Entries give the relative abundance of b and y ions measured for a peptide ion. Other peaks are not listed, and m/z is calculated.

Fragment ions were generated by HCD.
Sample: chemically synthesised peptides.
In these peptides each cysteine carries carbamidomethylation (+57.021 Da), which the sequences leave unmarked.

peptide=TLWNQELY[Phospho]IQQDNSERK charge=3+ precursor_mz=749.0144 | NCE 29
* 147.113, 9 y1
* 215.139, 34 b2
* 303.214, 5 y2
* 317.169, 3 y5 2+
* 401.218, 5 b3
* 432.257, 4 y3
* 438.712, 4 y7 2+
* 519.289, 9 y4
* 559.283, 5 y9 2+
* 633.331, 17 y5
* 680.798, 20 y10 2+
* 737.340, 35 y11 2+
* 801.862, 25 y12 2+
* 865.891, 21 y13 2+
* 876.417, 25 y7
* 922.912, 83 y14 2+
* 1004.476, 19 y8
* 1015.952, 100 y15 2+
* 1117.560, 12 y9
* 1360.589, 5 y10
* 1473.673, 4 y11

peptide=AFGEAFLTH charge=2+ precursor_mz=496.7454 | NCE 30
* 156.077, 33 y1
* 219.113, 40 b2
* 257.124, 45 y2
* 276.134, 12 b3
* 370.208, 17 y3
* 405.177, 12 b4
* 461.227, 7 y8 2+
* 517.277, 19 y4
* 588.314, 31 y5
* 717.357, 11 y6
* 774.378, 100 y7
* 921.446, 3 y8

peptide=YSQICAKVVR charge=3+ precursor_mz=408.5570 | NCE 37
* 175.119, 54 y1
* 251.103, 5 b2
* 251.179, 2 y4 2+
* 274.187, 20 y2
* 286.698, 3 y5 2+
* 366.713, 32 y6 2+
* 373.256, 41 y3
* 423.255, 9 y7 2+
* 501.351, 35 y4
* 530.800, 2 y9 2+
* 572.388, 56 y5
* 732.419, 100 y6
* 845.503, 42 y7

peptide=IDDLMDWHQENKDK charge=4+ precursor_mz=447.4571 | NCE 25
* 147.113, 6 y1
* 229.118, 14 b2
* 252.642, 1 y4 2+
* 262.140, 4 y2
* 344.145, 18 b3
* 362.177, 7 y8 3+
* 390.235, 1 y3
* 400.520, 1 y9 3+
* 444.200, 3 y10 3+
* 449.723, 12 y7 2+
* 457.229, 3 b4
* 481.894, 5 y11 3+
* 504.278, 2 y4
* 520.237, 5 y12 3+
* 542.762, 25 y8 2+
* 558.579, 6 y13 3+
* 600.276, 56 y9 2+
* 633.320, 2 y5
* 665.796, 100 y10 2+
* 722.338, 44 y11 2+
* 761.379, 4 y6
* 779.851, 5 y12 2+
* 898.438, 3 y7

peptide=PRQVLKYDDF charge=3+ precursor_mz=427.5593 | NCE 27
* 166.086, 70 y1
* 191.614, 3 b3 2+
* 241.148, 6 b4 2+
* 254.161, 8 b2
* 281.113, 6 y2
* 297.690, 2 b5 2+
* 361.737, 5 b6 2+
* 382.220, 15 b3
* 443.269, 15 b7 2+
* 481.288, 24 b4
* 500.782, 36 b8 2+
* 558.296, 100 b9 2+
* 559.203, 2 y4
* 592.309, 3 y9 2+
* 594.372, 42 b5
* 687.298, 13 y5
* 722.467, 12 b6
* 800.383, 7 y6

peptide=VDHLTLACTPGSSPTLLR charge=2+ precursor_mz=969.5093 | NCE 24
* 175.119, 8 y1
* 352.162, 46 b3
* 465.246, 46 b4
* 566.293, 38 b5
* 599.388, 15 y5
* 679.377, 46 b6
* 750.414, 62 b7
* 862.462, 46 y16 2+
* 910.445, 23 b8
* 927.526, 100 y9
* 1011.493, 38 b9
* 1028.573, 38 y10
* 1188.604, 69 y11
* 1259.641, 85 y12
* 1372.725, 38 y13
* 1473.773, 62 y14
* 1586.857, 15 y15

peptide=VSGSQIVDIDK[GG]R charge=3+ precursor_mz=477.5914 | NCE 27
* 175.119, 3 y1
* 187.108, 10 b2
* 323.188, 6 y4 2+
* 331.161, 1 b4
* 380.701, 3 y5 2+
* 417.257, 14 y2
* 430.235, 4 y6 2+
* 459.220, 22 b5
* 532.284, 40 y3
* 550.807, 2 y8 2+
* 572.304, 29 b6
* 594.323, 2 y9 2+
* 622.833, 5 y10 2+
* 645.368, 25 y4
* 666.349, 18 y11 2+
* 671.372, 2 b7
* 760.395, 100 y5
* 786.399, 7 b8
* 859.463, 51 y6
* 972.547, 13 y7